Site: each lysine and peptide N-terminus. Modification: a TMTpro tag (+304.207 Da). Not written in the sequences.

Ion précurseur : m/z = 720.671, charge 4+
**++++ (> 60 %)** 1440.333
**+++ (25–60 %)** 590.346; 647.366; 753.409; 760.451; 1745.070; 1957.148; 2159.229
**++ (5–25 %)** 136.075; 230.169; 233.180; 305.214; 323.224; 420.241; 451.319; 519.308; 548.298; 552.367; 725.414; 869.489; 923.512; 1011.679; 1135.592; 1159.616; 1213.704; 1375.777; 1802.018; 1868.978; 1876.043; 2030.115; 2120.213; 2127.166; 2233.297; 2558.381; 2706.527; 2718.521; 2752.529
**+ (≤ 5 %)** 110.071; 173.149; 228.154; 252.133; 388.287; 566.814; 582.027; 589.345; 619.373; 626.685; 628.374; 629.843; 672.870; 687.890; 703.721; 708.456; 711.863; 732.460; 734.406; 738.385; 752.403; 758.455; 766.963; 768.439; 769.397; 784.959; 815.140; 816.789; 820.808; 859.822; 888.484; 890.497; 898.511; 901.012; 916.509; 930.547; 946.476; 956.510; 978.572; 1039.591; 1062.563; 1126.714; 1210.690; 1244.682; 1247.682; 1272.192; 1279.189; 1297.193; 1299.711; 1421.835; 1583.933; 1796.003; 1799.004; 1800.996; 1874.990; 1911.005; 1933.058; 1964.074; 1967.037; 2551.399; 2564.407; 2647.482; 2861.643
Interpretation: DQVIYPDGKEDQKK (confident)
Modifications: only the fixed ones; Backbone bonds with an ion: 11 of 13; Protein's organism: Mus musculus; Observed mass: 2878.655 Da; Residues whose order the peaks leave open: G8-K9, Q12-K13
Peak annotations: 136.075 imm Y | 305.214 whole tag | 420.241 b1+ | 451.319 y1+ | 548.298 b2+ | 619.373 a3+ | 628.374 y5++ | 647.366 b3+ | 732.460 a4+ | 760.451 b4+ | 820.808 y13+++ | 923.512 b5+ | 930.547 y8++ | 946.476 int PDGKED | 1011.679 y3+ | 1126.714 y4+ | 1135.592 b7+ | 1440.333 prec++ | 1745.070 y7+ | 1868.978 b11+ | 1957.148 y9+ | 2120.213 y10+ | 2233.297 y11+

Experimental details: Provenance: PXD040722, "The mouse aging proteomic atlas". Material from Mus musculus was analysed. Sample details: strain: C57BL/6J; genotype: wild type; mixed in run: ages 6, 15, 24 and 30 months. The sample was digested using trypsin. Data acquired on Orbitrap Fusion Lumos.